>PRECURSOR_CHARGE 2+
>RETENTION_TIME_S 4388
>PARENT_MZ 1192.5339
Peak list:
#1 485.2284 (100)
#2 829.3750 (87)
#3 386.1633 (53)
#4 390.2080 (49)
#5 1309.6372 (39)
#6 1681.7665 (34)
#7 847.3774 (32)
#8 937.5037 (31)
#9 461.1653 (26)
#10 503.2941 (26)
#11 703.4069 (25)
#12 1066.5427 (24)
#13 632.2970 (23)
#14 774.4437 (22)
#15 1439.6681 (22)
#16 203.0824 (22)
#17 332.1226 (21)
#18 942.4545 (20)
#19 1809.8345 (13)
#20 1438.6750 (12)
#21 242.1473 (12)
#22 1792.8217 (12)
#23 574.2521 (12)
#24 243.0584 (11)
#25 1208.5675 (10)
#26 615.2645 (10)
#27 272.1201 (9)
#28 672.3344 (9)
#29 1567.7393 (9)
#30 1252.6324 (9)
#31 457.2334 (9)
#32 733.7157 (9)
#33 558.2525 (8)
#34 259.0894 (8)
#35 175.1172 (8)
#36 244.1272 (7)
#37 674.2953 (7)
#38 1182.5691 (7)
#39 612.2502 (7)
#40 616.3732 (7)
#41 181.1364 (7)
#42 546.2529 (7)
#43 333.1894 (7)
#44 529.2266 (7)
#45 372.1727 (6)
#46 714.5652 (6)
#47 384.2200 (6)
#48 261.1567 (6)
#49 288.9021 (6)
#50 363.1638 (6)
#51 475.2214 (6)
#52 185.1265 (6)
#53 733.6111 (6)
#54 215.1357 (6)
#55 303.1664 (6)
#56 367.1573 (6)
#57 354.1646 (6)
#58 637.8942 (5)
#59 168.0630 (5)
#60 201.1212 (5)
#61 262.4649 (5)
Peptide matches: {"AMEELQDQEGWEYASLIGWK at M+1": "probable"}
Modifications: none
Share of listed intensity explained: 54%
Backbone bonds with an ion: 16 of 19
Protein match: Myoferlin (MYOF, Q9NZM1)
Residues: 1041-1060
Order taken from the database: A1-M2, D7-Q8, W19-K20
Annotated peaks: b2+ (203.0824) | b3+ (332.1226) | y2+ (333.1894) | EEL-H2O internal (354.1646) | EEL internal (372.1727) | y3+ (390.2080) | b4+ (461.1653) | LQDQ internal (485.2284) | y4+ (503.2941) | a5+ (546.2529) | b5+ (574.2521) | y5+ (616.3732) | y6+ (703.4069) | y7+ (774.4437) | y8+ (937.5037) | y9+ (1066.5427) | y10+ (1252.6324) | y11+ (1309.6372) | y12+ (1438.6750) | y12+ M+1 (1439.6681) | y14+ (1681.7665) | y15-NH3+ (1792.8217) | y15+ (1809.8345)

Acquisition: Source organism: Homo sapiens. Sample conditions: strain: HCA2-hTert; material: primary fibroblasts; genotype: wild type; treatment: heavy SILAC labeling (13C6 Arg, 13C6 Lys); time: 4 days of labeling; medium: SILAC MEM with 15% dialyzed FBS; setting: confluent quiescent culture; fraction: 5. The digesting enzyme was trypsin. Note that fragmentation was by HCD.